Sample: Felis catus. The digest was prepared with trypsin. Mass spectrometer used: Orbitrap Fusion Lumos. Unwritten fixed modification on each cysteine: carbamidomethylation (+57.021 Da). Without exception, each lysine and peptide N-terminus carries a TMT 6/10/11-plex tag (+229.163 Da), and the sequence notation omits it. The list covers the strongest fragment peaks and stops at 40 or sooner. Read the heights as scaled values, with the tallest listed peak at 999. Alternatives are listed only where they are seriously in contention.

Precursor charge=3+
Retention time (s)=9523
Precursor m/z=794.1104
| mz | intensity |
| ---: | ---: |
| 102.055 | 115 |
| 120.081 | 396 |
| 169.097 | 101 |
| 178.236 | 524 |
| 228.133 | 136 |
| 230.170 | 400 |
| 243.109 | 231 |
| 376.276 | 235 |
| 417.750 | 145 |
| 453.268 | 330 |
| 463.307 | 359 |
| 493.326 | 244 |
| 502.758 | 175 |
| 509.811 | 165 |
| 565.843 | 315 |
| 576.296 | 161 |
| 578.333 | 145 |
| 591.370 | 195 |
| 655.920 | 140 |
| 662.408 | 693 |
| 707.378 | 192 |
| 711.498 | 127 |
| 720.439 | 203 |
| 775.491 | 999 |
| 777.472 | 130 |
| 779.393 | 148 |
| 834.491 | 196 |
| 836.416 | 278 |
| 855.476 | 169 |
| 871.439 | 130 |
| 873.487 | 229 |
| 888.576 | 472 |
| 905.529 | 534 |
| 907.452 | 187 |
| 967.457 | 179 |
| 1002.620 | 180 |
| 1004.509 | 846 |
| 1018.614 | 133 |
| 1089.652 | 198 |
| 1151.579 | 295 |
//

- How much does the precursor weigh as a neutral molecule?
  2379.309 Da. Working: subtract the proton mass 1.00728 from the m/z, then multiply by 3.

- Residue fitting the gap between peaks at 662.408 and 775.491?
  It works out to 113.083, which fits leucine or isoleucine (L/I) (residue mass 113.084).

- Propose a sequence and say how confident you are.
  TFLALINQVFPAEEDSK
Posterior probability: 0.99

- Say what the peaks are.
  376.276	y1+
463.307	y2+
578.333	y3+
707.378	y4+
836.416	y5+
907.452	y6+
1004.509	y7+
502.758	y7++
1151.579	y8+
576.296	y8++
591.370	b3+
662.408	b4+
775.491	b5+
888.576	b6+
1002.620	b7+
169.097	PA internal
228.133	IN internal
243.109	NQ internal
102.055	imm(E)
120.081	imm(F)
230.170	intact tag

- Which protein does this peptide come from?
  Unconventional myosin-VI (MYO6, A0ABI7XDY8), residues 40 to 56.